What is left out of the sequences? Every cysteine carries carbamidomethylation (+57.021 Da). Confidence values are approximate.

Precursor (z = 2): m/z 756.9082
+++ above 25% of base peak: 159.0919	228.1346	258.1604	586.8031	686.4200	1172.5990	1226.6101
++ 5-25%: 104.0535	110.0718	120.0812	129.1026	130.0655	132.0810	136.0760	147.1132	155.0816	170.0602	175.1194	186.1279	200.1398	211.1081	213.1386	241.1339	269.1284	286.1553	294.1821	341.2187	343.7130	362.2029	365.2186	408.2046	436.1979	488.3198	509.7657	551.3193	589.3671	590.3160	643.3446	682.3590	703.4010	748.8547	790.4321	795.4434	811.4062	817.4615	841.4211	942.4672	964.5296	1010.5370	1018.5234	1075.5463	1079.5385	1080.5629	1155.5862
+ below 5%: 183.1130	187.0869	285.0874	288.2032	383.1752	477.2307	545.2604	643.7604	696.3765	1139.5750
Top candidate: INLPGPMSLIDNTK - 99%
Modified residues: none | Theoretical neutral mass: 1511.8018 Da | Error: +0.1 ppm | Share of listed intensity explained: 41% | Cleavages seen: 10 of 13 | Protein match: Guanylate-binding protein 2 (GBP2, P32456) | Residues: 5-18
Assignments:
- 147.11: y1 +K
- 362.20: y3 +NT
- 477.23: y4 +D
- 590.32: y5 +I
- 703.40: y6 +L
- 790.43: y7 +S
- 1018.52: y9 +PM
- 509.77: y9++
- 1075.55: y10 +G
- 1172.60: y11 +P
- 586.80: y11++
- 643.34: y12++ +L
- 228.13: b2 +IN
- 341.22: b3 +L
- 129.10: y1-H2O
- 211.11: b2-NH3
- 200.14: a2
- 365.22: internal LPGP
- 383.18: internal PGPM
- 104.05: imm M
Likely co-fragmented peptide: WDETKGEDNIDFMPTILSR, charge 3, m/z 756.36; its peaks: y1 175.12, y4 488.32, y5 589.37, y6 686.42, y7 817.46, y8 964.53

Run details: Source species: Homo sapiens. Conditions of this sample: material: bladder tissue; method: LC-MS/MS, Q Exactive HF. Precursors were fragmented using HCD.